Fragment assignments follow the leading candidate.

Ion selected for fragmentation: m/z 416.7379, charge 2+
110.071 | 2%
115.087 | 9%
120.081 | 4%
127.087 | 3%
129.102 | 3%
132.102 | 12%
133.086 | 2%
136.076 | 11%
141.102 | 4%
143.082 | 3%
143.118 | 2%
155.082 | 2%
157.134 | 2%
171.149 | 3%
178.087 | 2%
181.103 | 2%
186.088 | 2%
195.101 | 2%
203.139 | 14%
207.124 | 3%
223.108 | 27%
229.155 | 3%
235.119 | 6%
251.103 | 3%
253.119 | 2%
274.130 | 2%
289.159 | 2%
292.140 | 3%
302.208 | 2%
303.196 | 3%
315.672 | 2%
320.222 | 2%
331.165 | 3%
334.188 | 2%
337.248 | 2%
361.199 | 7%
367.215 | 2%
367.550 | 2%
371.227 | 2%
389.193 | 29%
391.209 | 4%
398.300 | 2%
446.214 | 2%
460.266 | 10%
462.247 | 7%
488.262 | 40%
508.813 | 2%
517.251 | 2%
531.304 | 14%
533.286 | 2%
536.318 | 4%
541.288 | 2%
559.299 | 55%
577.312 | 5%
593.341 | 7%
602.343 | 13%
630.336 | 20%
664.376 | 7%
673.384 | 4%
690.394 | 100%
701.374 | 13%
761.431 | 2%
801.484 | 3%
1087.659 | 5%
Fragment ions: Imm-H = 110.07 | a2 = 115.09 | y1 = 132.10 | b2 = 143.08 | y2 = 203.14 | internal GPH = 292.14 | y3 = 302.21 | b7^2 = 315.67 | internal PHV = 334.19 | internal PGPH = 389.19 | internal GPHV = 391.21 | internal PGPHV = 488.26 | y5 = 536.32 | internal PGPHVA = 559.30 | y6 = 593.34 | a7 = 602.34 | b7 = 630.34 | y7 = 690.39 | b8 = 701.37 | y8 = 761.43
Ranking:
1. AAPGPHVAL (confidence 0.98)
Intensity explained: 65%; Organism: Homo sapiens; Measured neutral mass: 831.461 Da

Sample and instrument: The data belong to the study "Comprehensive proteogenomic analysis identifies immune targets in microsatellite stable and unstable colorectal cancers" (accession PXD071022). Derived from Homo sapiens. The sample: material: primary tumor tissue (colon); clinical group: colorectal adenocarcinoma; extract: HLA class I peptides (W6/32 immunoprecipitation). The analysis was done without digesting the sample with a protease. Spectrometer: Orbitrap Ascend.